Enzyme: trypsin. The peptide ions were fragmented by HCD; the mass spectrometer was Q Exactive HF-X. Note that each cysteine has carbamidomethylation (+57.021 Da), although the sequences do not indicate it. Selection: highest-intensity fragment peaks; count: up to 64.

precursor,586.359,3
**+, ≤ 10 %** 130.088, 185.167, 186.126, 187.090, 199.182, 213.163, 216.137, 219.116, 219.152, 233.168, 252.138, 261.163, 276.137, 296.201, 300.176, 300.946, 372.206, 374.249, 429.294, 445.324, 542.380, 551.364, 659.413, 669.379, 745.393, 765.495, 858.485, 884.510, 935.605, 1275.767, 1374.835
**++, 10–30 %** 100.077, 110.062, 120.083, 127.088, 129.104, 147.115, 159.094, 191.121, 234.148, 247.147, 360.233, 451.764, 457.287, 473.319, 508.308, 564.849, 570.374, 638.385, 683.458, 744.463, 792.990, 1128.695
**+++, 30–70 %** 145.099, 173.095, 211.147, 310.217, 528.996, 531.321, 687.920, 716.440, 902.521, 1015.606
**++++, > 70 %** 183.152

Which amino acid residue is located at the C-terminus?
Lysine, symbol K.

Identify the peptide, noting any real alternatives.
ATPIVFILWGKPSISK, probability 99%

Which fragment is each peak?
120.083 [imm. F], 129.104 [y1-H2O], 130.088 [y1-NH3], 145.099 [a2], 147.115 [y1], 159.094 [imm. W], 173.095 [b2], 183.152 [int(PI-CO)], 185.167 [int(IV-CO)], 186.126 [int(GK)], 211.147 [int(PI)], 213.163 [int(IV)], 216.137 [y2-H2O], 219.152 [int(VF-CO)], 233.168 [int(FI-CO)], 234.148 [y2], 247.147 [int(VF)], 252.138 [b3-H2O], 261.163 [int(FI)], 300.176 [int(LW)], 310.217 [int(PIV)], 360.233 [int(IVF)], 372.206 [int(WGK)], 374.249 [int(FIL)], 451.764 [y8 2+], 457.287 [int(PIVF)], 473.319 [int(IVFI)], 508.308 [y9 2+], 528.996 [y14 3+], 531.321 [y5], 564.849 [y10 2+], 570.374 [int(PIVFI)], 638.385 [y11 2+], 659.413 [y6], 683.458 [int(PIVFIL)], 687.920 [y12 2+], 716.440 [y7], 744.463 [y13 2+], 792.990 [y14 2+], 884.510 [y8-H2O], 902.521 [y8], 1015.606 [y9], 1128.695 [y10], 1275.767 [y11], 1374.835 [y12]